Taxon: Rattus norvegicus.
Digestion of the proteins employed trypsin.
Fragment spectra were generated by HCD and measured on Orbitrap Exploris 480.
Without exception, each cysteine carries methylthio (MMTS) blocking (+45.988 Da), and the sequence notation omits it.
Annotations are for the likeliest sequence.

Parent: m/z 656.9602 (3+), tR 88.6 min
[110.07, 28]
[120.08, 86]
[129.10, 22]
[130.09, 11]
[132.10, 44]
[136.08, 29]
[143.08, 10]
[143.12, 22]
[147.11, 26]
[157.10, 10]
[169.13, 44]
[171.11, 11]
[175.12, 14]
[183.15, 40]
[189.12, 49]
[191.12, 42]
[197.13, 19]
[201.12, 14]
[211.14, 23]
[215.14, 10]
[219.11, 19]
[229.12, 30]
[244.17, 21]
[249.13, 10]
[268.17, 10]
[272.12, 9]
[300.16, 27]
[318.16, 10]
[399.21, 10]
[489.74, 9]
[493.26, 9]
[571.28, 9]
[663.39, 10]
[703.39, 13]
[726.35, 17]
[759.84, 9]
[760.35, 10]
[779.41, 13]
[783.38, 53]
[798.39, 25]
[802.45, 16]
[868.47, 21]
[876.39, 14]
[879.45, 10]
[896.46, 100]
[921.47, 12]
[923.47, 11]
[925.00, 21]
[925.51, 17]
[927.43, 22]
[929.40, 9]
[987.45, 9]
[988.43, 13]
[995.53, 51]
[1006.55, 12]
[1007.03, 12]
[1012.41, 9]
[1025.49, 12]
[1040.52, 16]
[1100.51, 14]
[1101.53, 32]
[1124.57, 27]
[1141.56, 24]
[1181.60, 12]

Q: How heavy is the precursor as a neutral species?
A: 1967.859 Da, the result of (m/z minus 1.00728) times 3.

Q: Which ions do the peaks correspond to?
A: 110.07 [H immonium]; 120.08 [F immonium]; 175.12 [y1]; 191.12 [a2]; 219.11 [b2]; 300.16 [LEG internal]; 399.21 [y3]; 571.28 [y10^2]; 759.84 [y13^2]; 760.35 [y13^2+i]; 798.39 [y7]; 927.43 [y8]; 1040.52 [y9]; 1141.56 [y10]

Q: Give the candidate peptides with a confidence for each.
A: AFTMDCITLEGDQVSHR, probability 0.99

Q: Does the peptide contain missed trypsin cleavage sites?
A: Zero missed sites.

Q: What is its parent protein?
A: Structural maintenance of chromosomes protein 3 (Smc3, P97690), residues 645 to 661.

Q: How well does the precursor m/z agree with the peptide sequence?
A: A theoretical m/z of 656.9586 puts the error at +2.4 ppm.